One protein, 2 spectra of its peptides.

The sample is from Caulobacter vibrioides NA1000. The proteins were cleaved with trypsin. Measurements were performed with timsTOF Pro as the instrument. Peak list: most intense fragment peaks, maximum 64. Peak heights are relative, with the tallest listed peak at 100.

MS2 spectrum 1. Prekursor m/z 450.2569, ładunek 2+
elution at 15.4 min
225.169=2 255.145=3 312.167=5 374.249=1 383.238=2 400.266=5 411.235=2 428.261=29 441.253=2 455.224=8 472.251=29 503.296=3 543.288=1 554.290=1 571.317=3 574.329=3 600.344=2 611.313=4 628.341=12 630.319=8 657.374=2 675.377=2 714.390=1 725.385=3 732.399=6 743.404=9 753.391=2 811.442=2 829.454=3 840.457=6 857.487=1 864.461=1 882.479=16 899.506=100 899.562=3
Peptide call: RLSDVGPR
Confidence: very strong, 99%
Interpreted peaks: y2-NH3 = 255.15, y3-NH3 = 312.17, y4-NH3 = 411.24, y4 = 428.26, precursor-H2O^2 = 441.25, b4-NH3 = 455.22, b4 = 472.25, y5 = 543.29, b5-NH3 = 554.29, b5 = 571.32, a6 = 600.34, b6-NH3 = 611.31, b6 = 628.34, y6 = 630.32, y7 = 743.40, precursor = 899.51

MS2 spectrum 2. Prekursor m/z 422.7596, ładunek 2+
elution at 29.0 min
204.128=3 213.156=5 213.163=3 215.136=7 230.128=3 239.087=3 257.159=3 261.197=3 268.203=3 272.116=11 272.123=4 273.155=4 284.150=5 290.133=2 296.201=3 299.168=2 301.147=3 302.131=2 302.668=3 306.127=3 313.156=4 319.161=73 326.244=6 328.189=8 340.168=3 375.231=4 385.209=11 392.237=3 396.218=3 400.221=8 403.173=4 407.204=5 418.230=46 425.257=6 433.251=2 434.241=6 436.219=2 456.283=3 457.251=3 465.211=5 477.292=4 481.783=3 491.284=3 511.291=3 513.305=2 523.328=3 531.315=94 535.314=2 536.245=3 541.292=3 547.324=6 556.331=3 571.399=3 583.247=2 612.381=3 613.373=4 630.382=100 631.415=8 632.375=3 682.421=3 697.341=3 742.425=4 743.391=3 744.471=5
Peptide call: TLVLVDGK
Confidence: strong, 95%
Interpreted peaks: b2 = 215.14, internal VDG = 272.12, y3-NH3 = 302.13, y3 = 319.16, internal LVL = 326.24, internal LVD = 328.19, internal LVDG = 385.21, y4-H2O = 400.22, y4 = 418.23, y5-H2O = 513.31, y5 = 531.32, y6 = 630.38

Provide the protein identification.
TonB-dependent receptor (CCNA_02910, A0A0H3CBS1).

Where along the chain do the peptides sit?
TLVLVDGK (113-120), RLSDVGPR (415-422).

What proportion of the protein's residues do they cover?
Residues covered: 16; residues in the protein: 979; coverage: 2%.